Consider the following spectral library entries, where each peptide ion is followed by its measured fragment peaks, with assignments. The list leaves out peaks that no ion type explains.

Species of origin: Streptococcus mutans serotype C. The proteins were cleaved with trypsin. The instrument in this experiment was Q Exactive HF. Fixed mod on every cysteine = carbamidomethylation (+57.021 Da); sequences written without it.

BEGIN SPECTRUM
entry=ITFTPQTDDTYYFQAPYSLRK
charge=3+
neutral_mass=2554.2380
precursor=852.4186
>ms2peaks
187.144 (26) = a2
197.128 (20) = b2-18
198.123 (5) = PQ-28 internal
215.139 (28) = b2
221.128 (28) = TF-28 internal
226.118 (27) = PQ internal
249.123 (25) = TF internal
276.134 (9) = FQ internal
303.214 (6) = y2
327.168 (10) = TPQ internal
332.160 (7) = APY internal
344.196 (28) = b3-18
350.171 (8) = TFT internal
382.226 (8) = y6^2
442.193 (18) = PQTD internal
445.248 (5) = b4-18
463.253 (7) = b4
503.328 (9) = y4
557.218 (20) = PQTDD internal
658.264 (9) = PQTDDT internal
666.391 (7) = y5
746.419 (6) = y6-17
763.445 (100) = y6
834.481 (50) = y7
934.453 (6) = y15^2
962.540 (38) = y8
1037.994 (7) = y17-18^2
1047.000 (34) = y17^2
1097.526 (5) = y18^2
1109.609 (43) = y9
1272.673 (34) = y10
1435.731 (16) = y11
1536.785 (16) = y12
1651.806 (10) = y13
1766.835 (9) = y14
END SPECTRUM
Certainty: very strong